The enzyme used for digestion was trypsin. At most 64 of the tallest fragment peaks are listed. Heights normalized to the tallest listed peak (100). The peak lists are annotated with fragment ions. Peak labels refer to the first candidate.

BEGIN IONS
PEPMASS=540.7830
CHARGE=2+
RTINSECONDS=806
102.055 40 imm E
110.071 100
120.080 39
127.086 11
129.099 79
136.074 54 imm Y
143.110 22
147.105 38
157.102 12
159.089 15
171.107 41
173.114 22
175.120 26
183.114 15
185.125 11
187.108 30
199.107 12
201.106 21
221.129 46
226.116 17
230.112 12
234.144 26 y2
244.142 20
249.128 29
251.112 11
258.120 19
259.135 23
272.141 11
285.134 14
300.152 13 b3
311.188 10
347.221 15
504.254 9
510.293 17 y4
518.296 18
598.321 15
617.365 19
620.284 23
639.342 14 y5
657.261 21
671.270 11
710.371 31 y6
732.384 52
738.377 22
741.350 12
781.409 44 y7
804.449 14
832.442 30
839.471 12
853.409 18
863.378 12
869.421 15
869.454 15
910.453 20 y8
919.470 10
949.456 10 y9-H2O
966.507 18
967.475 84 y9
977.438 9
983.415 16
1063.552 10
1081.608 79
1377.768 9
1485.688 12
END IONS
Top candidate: LGEAAEYISK
Confidence in the match: confident, 99%
Mods: none
Formula: C48H77N11O17
Monoisotopic mass: 1079.5499 Da
Precursor mass error: +1.4 ppm
Share of listed intensity explained: 23%
Bond coverage: 7 of 9